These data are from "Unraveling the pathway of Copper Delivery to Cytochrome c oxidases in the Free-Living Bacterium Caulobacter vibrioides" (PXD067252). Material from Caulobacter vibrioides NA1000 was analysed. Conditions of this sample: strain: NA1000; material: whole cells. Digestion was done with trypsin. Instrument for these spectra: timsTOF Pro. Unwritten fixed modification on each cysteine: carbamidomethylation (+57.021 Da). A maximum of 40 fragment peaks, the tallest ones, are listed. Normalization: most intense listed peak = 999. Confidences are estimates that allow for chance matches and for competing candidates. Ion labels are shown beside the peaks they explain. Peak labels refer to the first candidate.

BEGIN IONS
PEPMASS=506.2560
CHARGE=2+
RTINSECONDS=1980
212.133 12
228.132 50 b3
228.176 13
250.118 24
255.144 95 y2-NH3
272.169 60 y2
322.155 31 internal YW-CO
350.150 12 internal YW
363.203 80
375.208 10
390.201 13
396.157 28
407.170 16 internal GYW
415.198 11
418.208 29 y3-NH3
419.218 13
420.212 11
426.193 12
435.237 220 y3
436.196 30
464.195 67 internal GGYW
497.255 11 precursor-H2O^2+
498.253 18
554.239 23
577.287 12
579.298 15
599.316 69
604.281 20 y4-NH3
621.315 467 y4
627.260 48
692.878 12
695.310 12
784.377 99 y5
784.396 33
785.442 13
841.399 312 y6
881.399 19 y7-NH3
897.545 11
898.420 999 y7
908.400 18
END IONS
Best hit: IGGYWYPR, 0.99
Modified residues: none; Bond coverage: 6 of 7; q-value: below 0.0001; Protein match: NADPH-dependent 7-cyano-7-deazaguanine reductase (queF, B8H0X4); Order not shown by the fragments: P7-R8